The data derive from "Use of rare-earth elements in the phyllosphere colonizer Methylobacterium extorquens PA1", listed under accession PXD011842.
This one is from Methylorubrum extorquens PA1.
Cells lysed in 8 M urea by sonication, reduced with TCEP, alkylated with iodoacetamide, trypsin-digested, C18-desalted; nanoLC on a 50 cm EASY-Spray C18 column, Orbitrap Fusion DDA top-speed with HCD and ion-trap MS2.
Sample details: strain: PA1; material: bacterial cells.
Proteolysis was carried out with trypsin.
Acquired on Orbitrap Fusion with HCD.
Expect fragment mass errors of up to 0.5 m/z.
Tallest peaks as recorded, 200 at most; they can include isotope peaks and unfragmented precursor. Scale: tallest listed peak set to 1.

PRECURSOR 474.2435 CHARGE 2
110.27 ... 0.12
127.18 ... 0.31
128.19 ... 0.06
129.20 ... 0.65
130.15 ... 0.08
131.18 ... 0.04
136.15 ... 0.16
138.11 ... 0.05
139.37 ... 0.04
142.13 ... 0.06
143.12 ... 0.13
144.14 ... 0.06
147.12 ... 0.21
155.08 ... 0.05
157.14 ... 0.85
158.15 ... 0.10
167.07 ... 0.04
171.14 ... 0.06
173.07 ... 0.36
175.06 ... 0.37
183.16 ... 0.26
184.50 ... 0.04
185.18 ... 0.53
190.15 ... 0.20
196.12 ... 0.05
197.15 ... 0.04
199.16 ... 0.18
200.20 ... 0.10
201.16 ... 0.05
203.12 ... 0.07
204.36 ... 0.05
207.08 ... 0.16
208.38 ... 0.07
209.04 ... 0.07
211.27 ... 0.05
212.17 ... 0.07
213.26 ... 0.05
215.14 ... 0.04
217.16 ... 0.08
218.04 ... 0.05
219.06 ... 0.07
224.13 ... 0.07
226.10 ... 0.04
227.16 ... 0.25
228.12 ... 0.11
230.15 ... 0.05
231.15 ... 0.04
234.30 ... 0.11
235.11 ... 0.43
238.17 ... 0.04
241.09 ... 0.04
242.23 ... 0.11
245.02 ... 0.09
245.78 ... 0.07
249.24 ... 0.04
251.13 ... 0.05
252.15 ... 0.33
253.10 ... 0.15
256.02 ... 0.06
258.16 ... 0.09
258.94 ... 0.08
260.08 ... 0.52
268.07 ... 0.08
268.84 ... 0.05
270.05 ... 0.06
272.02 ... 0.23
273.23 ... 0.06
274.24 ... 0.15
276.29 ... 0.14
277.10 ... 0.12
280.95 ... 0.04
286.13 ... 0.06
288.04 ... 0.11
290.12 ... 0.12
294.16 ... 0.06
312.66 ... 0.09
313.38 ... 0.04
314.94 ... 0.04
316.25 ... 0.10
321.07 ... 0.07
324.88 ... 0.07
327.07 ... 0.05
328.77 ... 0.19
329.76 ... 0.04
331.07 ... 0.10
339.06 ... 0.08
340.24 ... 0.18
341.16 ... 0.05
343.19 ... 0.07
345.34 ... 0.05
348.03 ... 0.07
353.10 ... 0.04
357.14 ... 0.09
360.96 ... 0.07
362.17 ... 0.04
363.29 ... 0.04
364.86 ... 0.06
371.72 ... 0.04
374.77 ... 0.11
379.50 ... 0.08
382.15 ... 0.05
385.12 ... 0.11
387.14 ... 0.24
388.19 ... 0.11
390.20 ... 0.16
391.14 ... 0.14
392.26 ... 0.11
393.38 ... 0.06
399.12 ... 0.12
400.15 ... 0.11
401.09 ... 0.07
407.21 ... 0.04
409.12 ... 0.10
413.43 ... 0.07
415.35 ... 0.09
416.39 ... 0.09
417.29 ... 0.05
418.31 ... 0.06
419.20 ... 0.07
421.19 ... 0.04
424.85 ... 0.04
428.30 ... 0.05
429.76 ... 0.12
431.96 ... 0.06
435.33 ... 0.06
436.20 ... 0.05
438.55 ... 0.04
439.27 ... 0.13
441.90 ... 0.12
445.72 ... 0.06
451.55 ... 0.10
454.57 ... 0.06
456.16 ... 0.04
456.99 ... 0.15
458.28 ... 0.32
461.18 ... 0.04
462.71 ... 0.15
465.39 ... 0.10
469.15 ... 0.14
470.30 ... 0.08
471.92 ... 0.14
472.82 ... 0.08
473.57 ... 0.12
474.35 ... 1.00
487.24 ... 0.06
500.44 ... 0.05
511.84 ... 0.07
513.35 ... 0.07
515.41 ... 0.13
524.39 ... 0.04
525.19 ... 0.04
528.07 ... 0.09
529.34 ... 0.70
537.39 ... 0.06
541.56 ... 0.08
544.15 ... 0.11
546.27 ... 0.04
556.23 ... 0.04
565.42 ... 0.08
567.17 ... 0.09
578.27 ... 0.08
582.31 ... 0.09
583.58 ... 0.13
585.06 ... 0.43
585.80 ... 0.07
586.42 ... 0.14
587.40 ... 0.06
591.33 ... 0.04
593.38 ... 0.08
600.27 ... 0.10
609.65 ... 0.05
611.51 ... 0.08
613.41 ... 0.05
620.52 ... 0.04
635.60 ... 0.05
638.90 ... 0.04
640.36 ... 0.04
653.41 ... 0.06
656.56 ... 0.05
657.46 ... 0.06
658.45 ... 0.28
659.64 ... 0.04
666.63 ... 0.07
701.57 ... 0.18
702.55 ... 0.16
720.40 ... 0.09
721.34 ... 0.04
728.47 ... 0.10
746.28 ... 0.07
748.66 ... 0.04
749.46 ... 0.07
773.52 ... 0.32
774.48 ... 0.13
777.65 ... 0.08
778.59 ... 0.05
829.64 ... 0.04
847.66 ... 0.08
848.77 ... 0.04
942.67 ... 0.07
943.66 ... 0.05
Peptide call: SSDEAALVR [99%]
Mods: none
Precursor error: +0.5 ppm
Matched intensity: 17%
Cleavages seen: 5 of 8
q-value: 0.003
From protein: Uncharacterized protein (BK022_06050, A0A1S1P9U6)
Residues: 51-59
Taxon: Methylorubrum extorquens
Measured neutral mass: 946.472 Da
Explained peaks: y1-H2O or b2-H2O = 157.14 | y5 = 529.34 | y1 or b2 = 175.06 | y7 = 773.52 | y4 = 458.28 | y6 = 658.45 | b3-H2O = 272.02 | a2 = 147.12 | y2 = 274.24 | y7 isotope = 774.48 | b3 = 290.12 | precursor-H2O++ = 465.39 | b4 = 419.20 | y6-H2O = 640.36 | y6 isotope = 659.64